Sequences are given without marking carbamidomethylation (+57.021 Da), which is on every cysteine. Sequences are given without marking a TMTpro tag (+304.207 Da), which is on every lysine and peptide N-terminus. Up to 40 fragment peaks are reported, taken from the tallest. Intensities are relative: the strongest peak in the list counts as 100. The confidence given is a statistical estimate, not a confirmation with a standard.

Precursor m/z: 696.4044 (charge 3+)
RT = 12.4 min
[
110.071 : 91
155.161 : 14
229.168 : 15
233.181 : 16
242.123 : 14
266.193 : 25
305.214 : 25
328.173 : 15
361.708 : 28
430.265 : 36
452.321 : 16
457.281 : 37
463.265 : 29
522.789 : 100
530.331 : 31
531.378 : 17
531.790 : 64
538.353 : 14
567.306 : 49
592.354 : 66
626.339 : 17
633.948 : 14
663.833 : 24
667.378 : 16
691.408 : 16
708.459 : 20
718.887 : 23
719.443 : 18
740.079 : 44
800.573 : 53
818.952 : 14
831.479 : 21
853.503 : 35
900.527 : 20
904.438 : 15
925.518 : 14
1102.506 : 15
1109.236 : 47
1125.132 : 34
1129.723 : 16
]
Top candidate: LLCFSHAFVGLSK
Posterior probability: 99%
Next best: none found
Mods: only the fixed ones; Chemical formula: C85[13C]14H157N19[15N]4O23S; Precursor mass error: +0.9 ppm; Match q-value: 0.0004; Protein: Protein O-linked-mannose beta-1,4-N-acetylglucosaminyltransferase 2 (POMGNT2, Q8NAT1); Residues: 226-238; Protein's organism: Homo sapiens
Fragment matches: H immonium 110.071, intact tag 305.214, b6-H2O++ 522.789, b2 531.378, b6++ 531.790, y2 538.353, b7++ 567.306, b3 691.408, y4 708.459, b10++ 718.887, b12++ 818.952, b5 925.518

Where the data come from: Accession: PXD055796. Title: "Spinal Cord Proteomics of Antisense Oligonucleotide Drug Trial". The sample was taken from Homo sapiens. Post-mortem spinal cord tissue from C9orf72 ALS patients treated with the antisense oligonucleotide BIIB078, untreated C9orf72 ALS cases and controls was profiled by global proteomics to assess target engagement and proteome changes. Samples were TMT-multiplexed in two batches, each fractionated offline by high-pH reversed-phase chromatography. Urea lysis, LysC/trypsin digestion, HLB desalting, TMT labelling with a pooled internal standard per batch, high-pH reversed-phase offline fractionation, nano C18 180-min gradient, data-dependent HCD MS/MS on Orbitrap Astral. Sample conditions: run type: fraction series; material: spinal cord tissue; extract: high-pH reversed-phase peptide fraction; fraction: 60. Digestion of the proteins employed trypsin. Instrument: Orbitrap Astral, HCD.